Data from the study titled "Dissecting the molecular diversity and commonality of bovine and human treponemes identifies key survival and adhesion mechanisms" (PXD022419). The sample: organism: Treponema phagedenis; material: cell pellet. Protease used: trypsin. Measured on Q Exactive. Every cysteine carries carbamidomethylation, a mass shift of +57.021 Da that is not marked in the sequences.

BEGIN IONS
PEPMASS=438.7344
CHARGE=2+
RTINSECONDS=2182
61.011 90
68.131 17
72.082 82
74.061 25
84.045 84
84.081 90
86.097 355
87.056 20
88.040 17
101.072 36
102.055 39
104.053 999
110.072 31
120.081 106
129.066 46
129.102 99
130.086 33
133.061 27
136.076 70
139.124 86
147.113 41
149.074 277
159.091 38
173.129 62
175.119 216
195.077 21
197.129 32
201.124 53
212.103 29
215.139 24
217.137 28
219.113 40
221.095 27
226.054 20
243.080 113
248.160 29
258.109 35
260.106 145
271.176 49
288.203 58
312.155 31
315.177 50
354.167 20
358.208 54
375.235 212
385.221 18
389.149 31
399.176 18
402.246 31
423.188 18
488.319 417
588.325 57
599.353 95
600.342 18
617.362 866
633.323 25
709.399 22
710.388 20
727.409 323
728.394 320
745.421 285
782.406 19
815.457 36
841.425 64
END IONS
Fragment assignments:
175.119: y1+ +R
375.235: y3+ +TV
488.319: y4+ +L
617.362: y5+ +E
745.421: y6+ +Q
260.106: b2+ +MQ
389.149: b3+ +E
358.208: y3-NH3+
599.353: y5-H2O+
727.409: y6-H2O+
728.394: y6-NH3+
243.080: b2-NH3+
173.129: int(TV-CO)
197.129: int(LT-H2O)
201.124: int(TV)
215.139: int(LT)
258.109: int(QE)
72.082: Imm-V
74.061: Imm-T
84.045: Imm-E-H2O
86.097: Imm-L/I
101.072: Imm-Q
102.055: Imm-E
104.053: Imm-M
Candidate sequences:
1. MQELTVR, probability 99%
Modified residues: none; Elemental formula: C36H65N11O12S; Calculated mass: 875.4535 Da; Share of listed intensity explained: 73%; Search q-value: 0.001; Precursor neutral mass: 875.454 Da; Stretches of unproven order: T5-V6